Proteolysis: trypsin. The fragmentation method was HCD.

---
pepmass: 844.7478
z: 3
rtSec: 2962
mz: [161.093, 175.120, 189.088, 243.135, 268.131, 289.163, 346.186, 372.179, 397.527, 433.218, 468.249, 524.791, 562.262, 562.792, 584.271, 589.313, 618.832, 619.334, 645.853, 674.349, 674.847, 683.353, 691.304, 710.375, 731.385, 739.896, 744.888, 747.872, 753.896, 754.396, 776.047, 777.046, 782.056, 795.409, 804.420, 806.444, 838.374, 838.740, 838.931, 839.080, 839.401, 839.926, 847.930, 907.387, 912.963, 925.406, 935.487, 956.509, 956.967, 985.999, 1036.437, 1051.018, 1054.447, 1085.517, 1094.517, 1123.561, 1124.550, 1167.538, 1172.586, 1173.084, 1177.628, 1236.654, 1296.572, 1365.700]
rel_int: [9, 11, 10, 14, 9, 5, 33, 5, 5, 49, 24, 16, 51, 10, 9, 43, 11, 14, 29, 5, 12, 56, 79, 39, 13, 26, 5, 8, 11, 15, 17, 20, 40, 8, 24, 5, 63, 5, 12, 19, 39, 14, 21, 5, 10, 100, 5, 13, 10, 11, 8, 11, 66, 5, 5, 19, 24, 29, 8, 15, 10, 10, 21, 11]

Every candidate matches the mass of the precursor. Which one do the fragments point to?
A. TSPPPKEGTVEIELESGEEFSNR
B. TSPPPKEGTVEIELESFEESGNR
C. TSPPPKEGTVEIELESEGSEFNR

Choose B, TSPPPKEGTVEIELESFEESGNR. The number of matched b and y ions is 18 for A, 23 for B and 18 for C.

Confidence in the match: 0.99
Ion assignments: y8 at 925.406, y6 at 691.304, y9 at 1054.447, y7 at 838.374, b13++ at 683.353, y5 at 562.262, y4 at 433.218, y21+++ at 782.056, y3 at 346.186, y10 at 1167.538, b14++ at 739.896, b15++ at 804.420, b16++ at 847.930, y11 at 1296.572, b11 at 1123.561, y21++ 13C at 1173.084, EI internal at 243.135, b12++ 13C at 619.334, b14-NH3++ at 731.385, b16-H2O++ at 838.931, b13 at 1365.700, b12++ at 618.832, b18++ at 985.999, y1 at 175.120, b12 at 1236.654, b17-NH3++ at 912.963, b2 at 189.088, a2 at 161.093, b3-H2O at 268.131, y10++ at 584.271, y21++ at 1172.586, y9-H2O at 1036.437, b15-H2O++ at 795.409, y2 at 289.163, b20-NH3++ at 1085.517, y8-H2O at 907.387, EIE internal at 372.179, parent-H2O+++ at 838.740, b13-H2O++ at 674.349